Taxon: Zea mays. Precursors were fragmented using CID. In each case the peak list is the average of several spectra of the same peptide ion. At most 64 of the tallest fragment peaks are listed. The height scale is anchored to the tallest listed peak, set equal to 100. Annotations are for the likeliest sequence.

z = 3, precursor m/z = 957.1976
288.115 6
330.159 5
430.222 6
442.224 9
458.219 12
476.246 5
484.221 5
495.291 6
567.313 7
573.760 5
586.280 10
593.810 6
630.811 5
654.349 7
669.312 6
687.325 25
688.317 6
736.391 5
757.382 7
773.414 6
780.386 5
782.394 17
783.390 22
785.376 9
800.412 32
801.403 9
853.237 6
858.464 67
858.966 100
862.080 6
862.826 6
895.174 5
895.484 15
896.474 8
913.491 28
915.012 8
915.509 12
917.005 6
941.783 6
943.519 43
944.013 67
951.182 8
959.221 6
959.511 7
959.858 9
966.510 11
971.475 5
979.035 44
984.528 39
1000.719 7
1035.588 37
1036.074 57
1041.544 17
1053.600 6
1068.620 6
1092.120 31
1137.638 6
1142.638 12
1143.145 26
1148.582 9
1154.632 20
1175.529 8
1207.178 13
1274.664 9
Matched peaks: 858.464 (y17++); 915.012 (y18++ +L); 943.519 (y19++ +G); 979.035 (y20++ +A); 1035.588 (y21++ +L); 1092.120 (y22++ +I); 1142.638 (y23++ +T); 895.174 (y27+++); 288.115 (b3 +DAT); 458.219 (b5 +GL); 586.280 (b6 +Q); 687.325 (b7 +T); 800.412 (b8 +I); 913.491 (b9 +L); 984.528 (b10 +A); 1041.544 (b11 +G); 1154.632 (b12 +L); 669.312 (b7-H2O); 782.394 (b8-H2O); 783.390 (b8-NH3); 895.484 (b9-H2O); 896.474 (b9-NH3); 966.510 (b10-H2O); 430.222 (a5); 951.182 (precursor-H2O+++); 688.317 (b7 isotope); 801.403 (b8 isotope); 858.966 (y17++ isotope); 915.509 (y18++ isotope); 944.013 (y19++ isotope); 1036.074 (y21++ isotope); 1143.145 (y23++ isotope)
Peptide call: DATGLQTILAGLPPLAHPSLVLTASDAAR - 90%
Share of listed intensity explained: 79%